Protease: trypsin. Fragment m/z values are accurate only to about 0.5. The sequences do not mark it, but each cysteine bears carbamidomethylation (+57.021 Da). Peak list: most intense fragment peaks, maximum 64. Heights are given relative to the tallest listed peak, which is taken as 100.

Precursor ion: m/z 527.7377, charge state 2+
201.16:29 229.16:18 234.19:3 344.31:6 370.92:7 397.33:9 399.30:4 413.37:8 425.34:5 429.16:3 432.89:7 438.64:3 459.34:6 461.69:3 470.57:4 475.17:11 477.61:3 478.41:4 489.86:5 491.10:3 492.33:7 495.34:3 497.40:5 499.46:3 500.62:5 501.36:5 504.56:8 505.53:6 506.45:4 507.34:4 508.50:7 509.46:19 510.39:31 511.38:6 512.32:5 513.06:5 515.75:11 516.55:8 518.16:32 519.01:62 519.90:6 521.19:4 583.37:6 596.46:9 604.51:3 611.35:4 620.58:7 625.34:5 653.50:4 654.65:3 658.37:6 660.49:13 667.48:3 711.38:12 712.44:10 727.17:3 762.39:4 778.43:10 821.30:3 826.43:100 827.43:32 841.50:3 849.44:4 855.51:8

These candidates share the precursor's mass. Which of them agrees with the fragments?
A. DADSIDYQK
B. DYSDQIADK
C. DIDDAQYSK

Result: C, DIDDAQYSK. Matched b and y fragment ions: 2 for A, 1 for B and 12 for C.

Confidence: 0.99
Labelled peaks: 234.19 [y_2], 397.33 [y_3], 596.46 [y_5], 711.38 [y_6], 826.43 [y_7], 229.16 [b_2], 344.31 [b_3], 459.34 [b_4], 658.37 [b_6], 821.30 [b_7], 507.34 [y_4-H2O], 201.16 [a_2], 519.01 [prec-H2O 2+], 827.43 [y_7 M+1]